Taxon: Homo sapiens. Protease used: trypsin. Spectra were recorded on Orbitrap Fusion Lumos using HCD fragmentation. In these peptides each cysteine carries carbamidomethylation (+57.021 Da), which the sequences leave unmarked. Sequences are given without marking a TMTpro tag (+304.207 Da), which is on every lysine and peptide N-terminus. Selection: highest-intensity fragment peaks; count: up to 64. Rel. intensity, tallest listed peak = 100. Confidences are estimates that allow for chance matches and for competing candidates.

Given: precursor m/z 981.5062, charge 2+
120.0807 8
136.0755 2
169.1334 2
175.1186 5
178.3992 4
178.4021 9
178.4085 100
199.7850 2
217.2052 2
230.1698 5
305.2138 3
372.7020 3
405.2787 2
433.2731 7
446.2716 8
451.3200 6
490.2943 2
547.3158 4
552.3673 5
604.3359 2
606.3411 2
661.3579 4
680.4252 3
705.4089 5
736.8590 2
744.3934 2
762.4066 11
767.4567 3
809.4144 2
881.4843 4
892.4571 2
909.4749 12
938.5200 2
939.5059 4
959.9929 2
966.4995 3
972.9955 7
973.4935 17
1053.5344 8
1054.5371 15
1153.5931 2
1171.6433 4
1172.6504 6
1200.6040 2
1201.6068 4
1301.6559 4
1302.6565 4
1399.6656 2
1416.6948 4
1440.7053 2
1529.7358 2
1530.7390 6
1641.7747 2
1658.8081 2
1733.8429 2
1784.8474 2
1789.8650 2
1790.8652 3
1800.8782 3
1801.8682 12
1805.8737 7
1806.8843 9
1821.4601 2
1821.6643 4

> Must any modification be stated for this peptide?
No reportable modification.

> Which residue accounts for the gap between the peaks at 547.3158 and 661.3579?
Observed 114.0421, residue mass 114.0429, matched to asparagine (N).

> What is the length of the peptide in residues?
14 amino acid residues.

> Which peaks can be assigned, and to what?
  175.1186 y1 +R
  446.2716 y4 +GIT
  809.4144 y7 +FSE
  1053.5344 y9 +PF
  1200.6040 y10 +F
  1301.6559 y11 +T
  1529.7358 y13 +NN
  433.2731 b1 +Q
  547.3158 b2 +N
  661.3579 b3 +N
  762.4066 b4 +T
  909.4749 b5 +F
  1153.5931 b7 +PF
  744.3934 b4-H2O
  405.2787 a1
  881.4843 a5
  972.9955 precursor-NH3++
  120.0807 immonium F
  305.2138 tag ion
  1302.6565 y11 isotope

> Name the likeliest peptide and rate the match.
QNNTFPFFSEGITR (very high)

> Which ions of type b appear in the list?
b1, b2, b3, b4, b5 and b7.